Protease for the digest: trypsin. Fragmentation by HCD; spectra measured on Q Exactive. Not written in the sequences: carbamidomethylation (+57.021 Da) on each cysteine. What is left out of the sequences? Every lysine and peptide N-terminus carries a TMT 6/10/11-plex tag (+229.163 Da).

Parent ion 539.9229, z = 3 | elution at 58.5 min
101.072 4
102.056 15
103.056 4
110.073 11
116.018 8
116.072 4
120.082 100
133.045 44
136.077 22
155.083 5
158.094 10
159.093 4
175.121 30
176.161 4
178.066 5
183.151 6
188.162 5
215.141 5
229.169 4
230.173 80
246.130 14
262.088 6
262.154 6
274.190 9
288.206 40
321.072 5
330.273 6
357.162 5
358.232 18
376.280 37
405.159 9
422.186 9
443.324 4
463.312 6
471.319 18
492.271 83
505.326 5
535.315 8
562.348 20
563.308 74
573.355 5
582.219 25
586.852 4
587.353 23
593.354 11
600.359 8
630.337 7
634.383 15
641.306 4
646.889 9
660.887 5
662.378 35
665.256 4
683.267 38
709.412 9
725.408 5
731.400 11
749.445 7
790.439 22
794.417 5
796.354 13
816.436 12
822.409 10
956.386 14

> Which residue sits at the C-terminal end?
Arginine, symbol R.

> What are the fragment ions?
y1 +R 175.12
y2 +S 262.15
y3 +C 422.19
y4 +C 582.22
y5 +T 683.27
y6 +L 796.35
y7 +C 956.39
b2 +FD 492.27
b3 +A 563.31
b4 +V 662.38
b5 +C 822.41
y1-NH3 158.09
y3-NH3 405.16
y5-H2O 665.26
a3 535.32
a4 634.38
a5 794.42
int(LT) 215.14
int(TC) 262.09
int(CC) 321.07
immonium F 120.08
immonium C(cam) 133.05
tag ion 230.17

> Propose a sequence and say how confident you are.
FDAVCLTCCSR (99%)

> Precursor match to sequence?
The error is +9.7 ppm, given a calculated m/z of 539.9177.

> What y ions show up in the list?
y1, y2, y3, y4, y5, y6 and y7.

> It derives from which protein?
SUMO-activating enzyme subunit 1 (Sae1, Q9R1T2, Mus musculus), residues 130 to 140.